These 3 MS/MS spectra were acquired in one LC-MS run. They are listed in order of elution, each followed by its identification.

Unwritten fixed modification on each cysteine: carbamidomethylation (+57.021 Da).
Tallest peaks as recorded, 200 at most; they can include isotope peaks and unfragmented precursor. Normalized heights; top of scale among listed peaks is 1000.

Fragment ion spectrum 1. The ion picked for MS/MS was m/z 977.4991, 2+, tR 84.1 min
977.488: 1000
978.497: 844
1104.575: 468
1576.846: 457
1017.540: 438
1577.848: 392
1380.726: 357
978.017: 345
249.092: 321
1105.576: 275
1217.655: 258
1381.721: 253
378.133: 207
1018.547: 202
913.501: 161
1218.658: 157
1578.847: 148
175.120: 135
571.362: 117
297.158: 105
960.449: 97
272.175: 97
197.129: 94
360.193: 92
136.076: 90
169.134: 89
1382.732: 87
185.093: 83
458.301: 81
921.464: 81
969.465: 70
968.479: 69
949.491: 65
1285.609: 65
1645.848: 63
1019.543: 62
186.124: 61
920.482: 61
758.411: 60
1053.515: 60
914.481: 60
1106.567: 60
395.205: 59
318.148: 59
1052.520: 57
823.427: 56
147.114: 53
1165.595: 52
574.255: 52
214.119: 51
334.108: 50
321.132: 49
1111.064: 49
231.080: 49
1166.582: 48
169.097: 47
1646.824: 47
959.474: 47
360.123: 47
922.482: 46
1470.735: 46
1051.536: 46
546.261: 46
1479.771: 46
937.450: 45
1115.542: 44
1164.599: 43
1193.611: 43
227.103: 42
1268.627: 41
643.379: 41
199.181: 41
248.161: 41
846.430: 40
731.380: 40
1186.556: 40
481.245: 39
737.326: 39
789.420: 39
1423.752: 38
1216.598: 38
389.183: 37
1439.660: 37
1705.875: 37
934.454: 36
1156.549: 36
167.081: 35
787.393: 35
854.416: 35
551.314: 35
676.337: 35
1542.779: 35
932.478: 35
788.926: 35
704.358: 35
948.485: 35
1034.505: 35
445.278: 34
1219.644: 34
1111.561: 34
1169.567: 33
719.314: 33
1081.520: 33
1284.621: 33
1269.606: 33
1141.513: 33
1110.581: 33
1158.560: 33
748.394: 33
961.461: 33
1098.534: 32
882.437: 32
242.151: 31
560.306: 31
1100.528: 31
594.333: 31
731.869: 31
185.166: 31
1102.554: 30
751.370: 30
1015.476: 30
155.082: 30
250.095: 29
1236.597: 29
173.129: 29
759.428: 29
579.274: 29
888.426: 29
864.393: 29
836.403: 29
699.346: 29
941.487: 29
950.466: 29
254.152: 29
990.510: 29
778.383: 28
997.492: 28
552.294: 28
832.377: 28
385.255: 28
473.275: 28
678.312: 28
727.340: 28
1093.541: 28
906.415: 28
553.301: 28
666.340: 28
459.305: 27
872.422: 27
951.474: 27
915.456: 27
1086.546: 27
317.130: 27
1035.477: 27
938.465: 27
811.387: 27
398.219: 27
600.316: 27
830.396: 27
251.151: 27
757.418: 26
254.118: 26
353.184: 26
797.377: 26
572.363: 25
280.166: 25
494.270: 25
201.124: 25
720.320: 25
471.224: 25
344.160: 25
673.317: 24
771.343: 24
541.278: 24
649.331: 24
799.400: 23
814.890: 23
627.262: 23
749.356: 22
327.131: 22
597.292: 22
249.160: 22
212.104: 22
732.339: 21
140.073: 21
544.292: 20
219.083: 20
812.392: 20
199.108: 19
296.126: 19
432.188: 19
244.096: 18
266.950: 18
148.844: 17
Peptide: M[+15.9949]TEPVYLSPSFDSVLPR
Conf.: 0.90
Elemental formula: C88H136N20O28S
What each peak is: 136.076: imm(Y), 169.134: internal-PV-CO, 173.129: internal-LS-CO, 175.120: y1, 185.093: b2-CH4SO, 197.129: internal-PV, 199.108: internal-EP-CO, 201.124: internal-LS, 227.103: internal-EP, 231.080: b2-H2O, 249.092: b2, 250.095: b2 isotope, 272.175: y2, 360.123: b3-H2O, 360.193: internal-PVY, 378.133: b3, 385.255: y3, 473.275: internal-PVYL, 546.261: a5, 571.362: y5, 572.363: y5 isotope, 574.255: b5, 600.316: y11-H2O++, 719.314: b6-H2O, 720.320: b6-H2O isotope, 731.380: y13-H2O++, 737.326: b6, 788.926: y14++, 789.420: y14++ isotope, 920.482: y8, 937.450: b8, 968.479: prec-H2O++, 977.488: prec++, 1017.540: y9, 1018.547: y9 isotope, 1019.543: y9 2nd isotope, 1034.505: b9, 1086.546: y10-H2O, 1104.575: y10, 1105.576: y10 isotope, 1217.655: y11, 1218.658: y11 isotope, 1380.726: y12, 1381.721: y12 isotope, 1382.732: y12 2nd isotope, 1479.771: y13, 1576.846: y14, 1577.848: y14 isotope, 1578.847: y14 2nd isotope, 1705.875: y15

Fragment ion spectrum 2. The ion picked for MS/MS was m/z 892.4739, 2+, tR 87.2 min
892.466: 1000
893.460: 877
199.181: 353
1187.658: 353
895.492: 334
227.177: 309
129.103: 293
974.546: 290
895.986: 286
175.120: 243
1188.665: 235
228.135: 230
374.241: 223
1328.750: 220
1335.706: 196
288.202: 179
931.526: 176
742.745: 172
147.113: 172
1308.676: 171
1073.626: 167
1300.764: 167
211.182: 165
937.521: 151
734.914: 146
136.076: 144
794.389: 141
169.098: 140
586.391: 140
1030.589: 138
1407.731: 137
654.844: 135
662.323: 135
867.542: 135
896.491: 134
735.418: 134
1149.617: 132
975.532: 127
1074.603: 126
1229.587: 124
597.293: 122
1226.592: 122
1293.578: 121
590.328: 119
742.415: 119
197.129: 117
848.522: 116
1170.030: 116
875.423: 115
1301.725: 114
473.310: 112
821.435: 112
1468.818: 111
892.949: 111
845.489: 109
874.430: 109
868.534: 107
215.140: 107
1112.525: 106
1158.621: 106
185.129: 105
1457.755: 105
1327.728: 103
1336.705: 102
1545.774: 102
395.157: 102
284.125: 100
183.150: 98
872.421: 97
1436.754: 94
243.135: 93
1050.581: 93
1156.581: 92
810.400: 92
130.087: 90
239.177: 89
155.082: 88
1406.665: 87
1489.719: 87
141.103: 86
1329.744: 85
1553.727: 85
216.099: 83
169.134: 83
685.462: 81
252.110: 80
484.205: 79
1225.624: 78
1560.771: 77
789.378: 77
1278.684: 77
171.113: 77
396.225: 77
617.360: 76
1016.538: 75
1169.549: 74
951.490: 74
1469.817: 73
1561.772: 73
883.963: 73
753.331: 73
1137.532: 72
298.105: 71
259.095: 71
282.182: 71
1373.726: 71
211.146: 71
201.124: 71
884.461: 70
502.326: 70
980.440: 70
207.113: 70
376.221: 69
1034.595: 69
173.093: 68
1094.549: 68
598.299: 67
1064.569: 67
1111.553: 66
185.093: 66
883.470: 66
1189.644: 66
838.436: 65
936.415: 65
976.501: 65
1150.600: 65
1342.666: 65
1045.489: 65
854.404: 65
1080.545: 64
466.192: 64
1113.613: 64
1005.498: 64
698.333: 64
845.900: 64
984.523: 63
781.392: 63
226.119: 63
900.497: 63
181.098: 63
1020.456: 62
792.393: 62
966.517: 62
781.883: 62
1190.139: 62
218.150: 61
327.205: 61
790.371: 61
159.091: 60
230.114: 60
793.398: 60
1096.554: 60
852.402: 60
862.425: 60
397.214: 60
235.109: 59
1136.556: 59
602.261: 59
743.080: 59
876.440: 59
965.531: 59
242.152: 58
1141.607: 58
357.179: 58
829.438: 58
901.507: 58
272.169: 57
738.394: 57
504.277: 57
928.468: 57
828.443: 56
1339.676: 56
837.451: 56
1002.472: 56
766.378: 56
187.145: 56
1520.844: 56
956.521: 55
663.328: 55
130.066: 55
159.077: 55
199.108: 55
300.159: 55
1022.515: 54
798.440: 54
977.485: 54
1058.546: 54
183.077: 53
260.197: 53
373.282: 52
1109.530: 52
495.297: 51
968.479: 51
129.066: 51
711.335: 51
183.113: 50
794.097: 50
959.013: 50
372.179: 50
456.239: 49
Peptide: EADPALNVETEIEILK
Conf.: 0.99
Elemental formula: C78H130N18O29
What each peak is: 129.103: y1-H2O, 130.087: y1-NH3, 147.113: y1, 173.093: a2, 183.077: b2-H2O, 260.197: y2, 298.105: b3-H2O, 373.282: y3, 395.157: b4-H2O, 466.192: b5-H2O, 484.205: b5, 502.326: y4, 597.293: b6, 598.299: b6 isotope, 711.335: b7, 734.914: y13++, 735.418: y13++ isotope, 792.393: b8-H2O, 793.398: b8-H2O isotope, 810.400: b8, 845.489: y7, 883.470: prec-H2O++, 956.521: y8-H2O, 974.546: y8, 1073.626: y9, 1169.549: b11, 1187.658: y10, 1188.665: y10 isotope, 1300.764: y11, 1468.818: y13, 1469.817: y13 isotope
Probable co-eluting peptide: FSNTGEDWYVLVGVAK/2 at m/z 892.95, with 218.150: y2, 235.109: b2, 374.241: y4, 473.310: y5, 586.391: y6, 685.462: y7, 848.522: y8, 1278.684: y11, 1335.706: y12, 1436.754: y13

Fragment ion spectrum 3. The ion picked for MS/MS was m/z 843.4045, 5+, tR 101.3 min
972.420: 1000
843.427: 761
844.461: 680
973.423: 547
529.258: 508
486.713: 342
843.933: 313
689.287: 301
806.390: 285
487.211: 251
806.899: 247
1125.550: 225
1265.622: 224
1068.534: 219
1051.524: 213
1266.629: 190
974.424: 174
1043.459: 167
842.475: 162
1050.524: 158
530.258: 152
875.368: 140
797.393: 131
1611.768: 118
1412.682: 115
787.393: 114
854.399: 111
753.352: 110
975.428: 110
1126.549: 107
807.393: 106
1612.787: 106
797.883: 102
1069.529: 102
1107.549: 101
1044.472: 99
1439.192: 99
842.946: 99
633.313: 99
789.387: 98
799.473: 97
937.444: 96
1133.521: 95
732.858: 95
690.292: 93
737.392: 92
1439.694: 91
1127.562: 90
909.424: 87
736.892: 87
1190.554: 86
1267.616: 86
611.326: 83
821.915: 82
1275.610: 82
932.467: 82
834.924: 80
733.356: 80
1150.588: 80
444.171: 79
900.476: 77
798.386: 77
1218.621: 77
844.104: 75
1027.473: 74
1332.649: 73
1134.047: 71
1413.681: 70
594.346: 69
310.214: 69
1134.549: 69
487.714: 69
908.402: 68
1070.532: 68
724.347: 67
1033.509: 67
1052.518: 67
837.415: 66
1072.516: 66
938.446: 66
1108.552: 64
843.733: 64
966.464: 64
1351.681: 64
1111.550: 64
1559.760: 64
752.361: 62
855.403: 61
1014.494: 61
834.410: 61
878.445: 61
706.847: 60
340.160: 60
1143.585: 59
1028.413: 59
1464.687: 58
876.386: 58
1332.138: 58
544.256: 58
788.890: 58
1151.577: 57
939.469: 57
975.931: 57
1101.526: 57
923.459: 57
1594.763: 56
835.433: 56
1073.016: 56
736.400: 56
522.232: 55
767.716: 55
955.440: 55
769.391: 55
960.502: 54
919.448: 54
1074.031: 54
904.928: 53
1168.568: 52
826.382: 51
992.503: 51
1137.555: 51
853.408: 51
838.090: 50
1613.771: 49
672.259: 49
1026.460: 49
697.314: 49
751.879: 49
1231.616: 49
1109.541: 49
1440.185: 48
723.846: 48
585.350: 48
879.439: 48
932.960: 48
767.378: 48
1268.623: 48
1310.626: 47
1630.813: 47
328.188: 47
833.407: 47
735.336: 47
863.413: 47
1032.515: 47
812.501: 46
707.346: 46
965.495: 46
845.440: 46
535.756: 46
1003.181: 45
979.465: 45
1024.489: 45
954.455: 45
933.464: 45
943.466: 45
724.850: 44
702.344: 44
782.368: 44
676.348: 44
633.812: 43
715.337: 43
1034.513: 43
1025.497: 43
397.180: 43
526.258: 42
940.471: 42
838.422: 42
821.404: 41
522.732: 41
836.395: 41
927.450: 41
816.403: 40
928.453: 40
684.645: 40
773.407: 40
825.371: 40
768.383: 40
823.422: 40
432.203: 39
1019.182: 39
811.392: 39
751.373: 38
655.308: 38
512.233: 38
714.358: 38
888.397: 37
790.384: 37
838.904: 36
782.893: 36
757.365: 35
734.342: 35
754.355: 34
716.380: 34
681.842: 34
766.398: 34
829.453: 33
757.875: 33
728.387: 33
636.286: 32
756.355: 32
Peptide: ESVNSHVTTLGPQNFPANDKEPWLVDFFAPWCPPCR
Conf.: 0.90
Elemental formula: C191H274N50O55S2
What each peak is: 328.188: internal-LVD, 340.160: internal-PQN, 432.203: y3, 444.171: internal-PWC, 486.713: y7++, 487.211: internal-NDKE, 512.233: y4-NH3, 522.232: y8++, 522.732: y8++ isotope, 526.258: b10-NH3++, 529.258: y4, 530.258: y4 isotope, 655.308: internal-PANDKE, 672.259: y5-NH3, 689.287: y5, 690.292: y5 isotope, 723.846: b14-H2O++, 724.347: b14-NH3++, 724.850: b14-NH3++ isotope, 732.858: b14++, 733.356: b14++ isotope, 735.336: b7-H2O, 753.352: b7, 754.355: b7 isotope, 797.393: b15-H2O++, 797.883: b15-NH3++, 798.386: b15-NH3++ isotope, 806.390: b15++, 806.899: b15++ isotope, 836.395: b8-H2O, 854.399: b8, 855.403: b8 isotope, 875.368: y6, 927.450: a9, 928.453: a9 isotope, 937.444: b9-H2O, 938.446: b9-H2O isotope, 955.440: b9, 972.420: y7, 973.423: y7 isotope, 974.424: y7 2nd isotope, 975.428: y7 3rd isotope, 1043.459: y8, 1044.472: y8 isotope, 1050.524: b10-H2O, 1068.534: b10, 1069.529: b10 isotope, 1070.532: b10 2nd isotope, 1107.549: b11-H2O, 1108.552: b11-H2O isotope, 1125.550: b11, 1126.549: b11 isotope, 1127.562: b11 2nd isotope, 1464.687: b14, 1594.763: b15-NH3, 1611.768: b15

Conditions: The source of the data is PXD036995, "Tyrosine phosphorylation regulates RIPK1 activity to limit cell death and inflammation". The sample comes from Homo sapiens. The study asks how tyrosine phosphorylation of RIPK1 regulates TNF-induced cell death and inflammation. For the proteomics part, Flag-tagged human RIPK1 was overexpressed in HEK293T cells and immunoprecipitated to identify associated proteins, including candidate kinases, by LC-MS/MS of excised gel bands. Anti-Flag immunoprecipitation of overexpressed Flag-RIPK1 from HEK293T cells, SDS-PAGE, gel band excision, reduction/alkylation, in-gel trypsin digestion; nanoLC (EASY-nLC 1000, C18, 60 min) on Orbitrap Fusion, data-dependent acquisition. Sample conditions: strain: HEK293T; material: cells; genotype: overexpression of Flag-tagged human RIPK1; treatment: anti-Flag pull-down of Flag-RIPK1; extract: anti-Flag immunoprecipitate, in-gel tryptic digest. Digestion was done with trypsin. Mass spectrometer: Orbitrap Fusion. Fragmentation method: HCD.